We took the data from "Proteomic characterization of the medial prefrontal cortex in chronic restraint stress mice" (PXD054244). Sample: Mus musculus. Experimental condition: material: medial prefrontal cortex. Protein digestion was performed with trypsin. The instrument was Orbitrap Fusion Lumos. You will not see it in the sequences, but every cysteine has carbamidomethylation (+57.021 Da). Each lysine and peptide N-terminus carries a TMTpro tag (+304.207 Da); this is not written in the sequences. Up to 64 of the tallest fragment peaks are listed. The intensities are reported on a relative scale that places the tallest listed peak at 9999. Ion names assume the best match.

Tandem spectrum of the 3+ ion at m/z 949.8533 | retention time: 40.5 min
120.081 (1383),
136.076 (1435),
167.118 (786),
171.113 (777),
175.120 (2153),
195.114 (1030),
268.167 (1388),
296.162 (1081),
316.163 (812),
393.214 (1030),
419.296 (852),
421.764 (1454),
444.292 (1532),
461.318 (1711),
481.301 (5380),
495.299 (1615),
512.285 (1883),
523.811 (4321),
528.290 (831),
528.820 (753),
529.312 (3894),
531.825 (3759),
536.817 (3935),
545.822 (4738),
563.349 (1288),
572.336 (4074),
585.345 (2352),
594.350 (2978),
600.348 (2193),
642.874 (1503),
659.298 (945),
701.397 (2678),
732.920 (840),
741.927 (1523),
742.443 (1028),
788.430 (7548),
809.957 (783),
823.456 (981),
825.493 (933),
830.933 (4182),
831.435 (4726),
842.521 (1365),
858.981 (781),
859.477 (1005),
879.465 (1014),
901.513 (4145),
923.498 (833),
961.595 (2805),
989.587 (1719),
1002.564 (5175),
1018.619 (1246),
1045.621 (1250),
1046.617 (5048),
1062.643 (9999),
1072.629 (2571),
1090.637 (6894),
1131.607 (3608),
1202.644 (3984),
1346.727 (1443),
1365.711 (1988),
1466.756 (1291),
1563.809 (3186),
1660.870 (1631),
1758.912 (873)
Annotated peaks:
- y1 +R, 175.120
- y5, 529.312
- y6 +A, 600.348
- y7 +T, 701.397
- y8 +S, 788.430
- y9 +L, 901.513
- y10 +T, 1002.564
- y11 +E, 1131.607
- y12 +A, 1202.644
- y13 +Y, 1365.711
- y14 +T, 1466.756
- y15 +P, 1563.809
- y16 +P, 1660.870
- y16++, 830.933
- y17++ +P, 879.465
- b1 +R, 461.318
- b5, 842.521
- b5++, 421.764
- b6 +F, 989.587
- b6++, 495.299
- b7 +T, 1090.637
- b7++, 545.822
- b8++ +P, 594.350
- b9++ +P, 642.874
- b11++ +PT, 741.927
- b12++ +Y, 823.456
- b13++ +A, 858.981
- b14++ +E, 923.498
- y3-NH3, 316.163
- y5-NH3, 512.285
- b5-NH3, 825.493
- b7-H2O, 1072.629
- b7-H2O++, 536.817
- b8-H2O++, 585.345
- b11-H2O++, 732.920
- a6, 961.595
- a7, 1062.643
- int(PP-CO), 167.118
- int(LG), 171.113
- int(PP), 195.114
- int(PLG), 268.167
- int(TPP), 296.162
- int(TPPP), 393.214
- Imm-F, 120.081
- Imm-Y, 136.076
- y16++ isotope, 831.435
- b13++ isotope, 859.477
Peptide candidates:
1. RPLGNFTPPPTYAETLSTAPVASR (confidence 0.99)
PTMs: only the fixed ones
Formula: C122[13C]7H204N32[15N]2O38
Theoretical neutral mass: 2846.5251 Da
Backbone bonds with an ion: 17 of 23
Protein match: Synaptopodin (Synpo, Q8CC35)
Position in protein: 541-564
Stretches of unproven order: P2-N5, P20-S23